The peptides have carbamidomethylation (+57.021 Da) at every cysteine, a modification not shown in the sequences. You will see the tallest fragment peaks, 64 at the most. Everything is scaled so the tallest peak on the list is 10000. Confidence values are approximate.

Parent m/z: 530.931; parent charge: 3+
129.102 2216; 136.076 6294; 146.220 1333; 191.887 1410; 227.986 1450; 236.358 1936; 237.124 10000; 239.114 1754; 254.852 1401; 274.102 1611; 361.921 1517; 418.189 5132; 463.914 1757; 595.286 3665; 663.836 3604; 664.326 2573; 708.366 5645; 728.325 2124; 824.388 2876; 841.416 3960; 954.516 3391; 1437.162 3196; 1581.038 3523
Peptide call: TYGSEVILNHENSK (probable, 90%)
Formula: C68H107N19O25
Theoretical neutral mass: 1589.7686 Da
Order taken from the database: T1-Y2, G3-V6, N9-H10, E11-K14
Ion assignments:
mz,ion
129.102,y(1)-H2O
136.076,Imm-Y
237.124,a(2)
239.114,y(4)^2+
274.102,internal GSE
663.836,y(12)^2+
728.325,y(6)
824.388,y(7)-NH3
841.416,y(7)
954.516,y(8)

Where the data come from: Derived from Salmonella enterica subsp. enterica serovar Typhimurium str. 14028S. The protease here was trypsin. Measurements were performed with Q Exactive as the instrument.